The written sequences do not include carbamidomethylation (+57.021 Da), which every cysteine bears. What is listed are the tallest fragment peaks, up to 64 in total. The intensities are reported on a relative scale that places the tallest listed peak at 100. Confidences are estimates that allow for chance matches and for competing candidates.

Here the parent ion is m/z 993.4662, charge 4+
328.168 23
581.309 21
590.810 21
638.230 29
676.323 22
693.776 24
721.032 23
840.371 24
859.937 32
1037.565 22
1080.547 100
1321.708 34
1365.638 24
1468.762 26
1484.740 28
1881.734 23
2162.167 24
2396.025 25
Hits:
* LQCDQHEFMQSFFLPVMNPHYAVVKEDGSFEIK	0.60
Fragment assignments:
- internal PVM, 328.168
- internal PVMNPH, 676.323
- b11-H2O++, 693.776
- y15++, 859.937
- y19++, 1080.547
- y12, 1321.708
- y13, 1484.740

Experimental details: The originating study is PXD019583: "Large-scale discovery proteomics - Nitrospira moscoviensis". Taxon: Nitrospira moscoviensis. Recorded for this sample: run type: fraction series; strain: M-1; genome: NZ_CP011801.1; material: cells; medium: NOB mineral salts medium with nitrite; setting: membrane bioreactor, steady state; extract: soluble protein fraction, high pH reversed-phase fractionated; fraction: high pH fraction 8. Digested with trypsin. Spectrometer: Q Exactive.